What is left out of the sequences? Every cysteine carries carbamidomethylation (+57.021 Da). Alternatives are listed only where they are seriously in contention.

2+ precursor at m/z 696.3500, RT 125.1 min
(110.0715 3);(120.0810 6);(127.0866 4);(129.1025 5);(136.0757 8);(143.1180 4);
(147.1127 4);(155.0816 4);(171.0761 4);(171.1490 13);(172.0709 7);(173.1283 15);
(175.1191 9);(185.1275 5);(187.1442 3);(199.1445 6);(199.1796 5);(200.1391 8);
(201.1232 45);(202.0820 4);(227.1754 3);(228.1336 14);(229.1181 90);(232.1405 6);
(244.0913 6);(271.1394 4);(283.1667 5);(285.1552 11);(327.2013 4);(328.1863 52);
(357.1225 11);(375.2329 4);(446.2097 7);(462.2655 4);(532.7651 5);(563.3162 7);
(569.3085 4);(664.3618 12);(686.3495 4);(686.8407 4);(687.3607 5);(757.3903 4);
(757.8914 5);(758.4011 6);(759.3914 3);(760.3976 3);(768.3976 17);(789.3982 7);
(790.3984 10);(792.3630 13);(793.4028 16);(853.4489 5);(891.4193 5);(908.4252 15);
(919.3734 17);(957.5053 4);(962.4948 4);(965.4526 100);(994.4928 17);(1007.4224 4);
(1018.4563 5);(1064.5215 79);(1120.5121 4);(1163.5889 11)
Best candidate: N[Deamidated]LVVGDETTSSLR [0.90]
PTMs: deamidation on N1 | Molecular formula: C57H98N16O24 | Theoretical neutral mass: 1390.6940 Da | Protein match: Collagen alpha-1(XIV) chain (COL14A1, Q05707) | Location: 740-752 | Species: Homo sapiens | Stretches of unproven order: N1-L2, S11-L12
Ions assigned:
- 171.1490: int(VV-CO)
- 175.1191: y1
- 199.1445: int(VV)
- 201.1232: a2
- 229.1181: b2
- 328.1863: b3
- 375.2329: y3
- 446.2097: y8-NH3^2
- 462.2655: y4
- 532.7651: y10^2
- 563.3162: y5
- 664.3618: y6
- 793.4028: y7
- 908.4252: y8
- 965.4526: y9
- 1064.5215: y10
- 1163.5889: y11

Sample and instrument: The biological source of the sample is Homo sapiens. Digest: trypsin. Fragmentation used: HCD.